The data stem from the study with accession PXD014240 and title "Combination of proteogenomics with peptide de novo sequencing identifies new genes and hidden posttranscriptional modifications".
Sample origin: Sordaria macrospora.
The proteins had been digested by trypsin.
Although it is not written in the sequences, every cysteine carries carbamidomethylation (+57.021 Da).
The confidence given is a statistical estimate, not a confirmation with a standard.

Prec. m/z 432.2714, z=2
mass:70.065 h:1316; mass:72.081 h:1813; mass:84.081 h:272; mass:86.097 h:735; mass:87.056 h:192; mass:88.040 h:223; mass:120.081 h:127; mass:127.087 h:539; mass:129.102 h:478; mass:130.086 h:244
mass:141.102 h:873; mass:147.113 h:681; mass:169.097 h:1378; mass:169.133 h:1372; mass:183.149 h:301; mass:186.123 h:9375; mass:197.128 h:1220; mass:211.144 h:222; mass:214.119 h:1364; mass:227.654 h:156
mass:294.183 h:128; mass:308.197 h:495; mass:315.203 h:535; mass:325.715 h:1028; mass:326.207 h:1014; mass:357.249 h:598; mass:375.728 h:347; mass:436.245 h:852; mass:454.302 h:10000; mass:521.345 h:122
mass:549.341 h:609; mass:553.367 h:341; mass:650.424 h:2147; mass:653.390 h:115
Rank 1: NVPVPPLK, confident
Precursor mass error: +0.7 ppm | Bonds covered: 5 of 7 | Protein match: Nicotinamide N-methyltransferase (SMACR_02565, A0A8S8ZHA8) | Position in protein: 116-123 | Neutral mass: 862.528 Da | Order taken from the database: N1-V2, P6-L7
Annotated peaks: 147.113 (y(1) +K), 357.249 (y(3) +PL), 454.302 (y(4) +P), 227.654 (y(4)²⁺), 553.367 (y(5) +V), 650.424 (y(6) +P), 325.715 (y(6)²⁺), 214.119 (b(2) +NV), 129.102 (y(1)-H2O), 130.086 (y(1)-NH3), 87.056 (a(1)), 186.123 (a(2)), 169.133 (internal VP-CO), 183.149 (internal PL-CO), 197.128 (internal VP), 211.144 (internal PL), 294.183 (internal PVP), 308.197 (internal PPL), 70.065 (P immonium), 72.081 (V immonium), 84.081 (K-NH3 immonium), 86.097 (L/I immonium)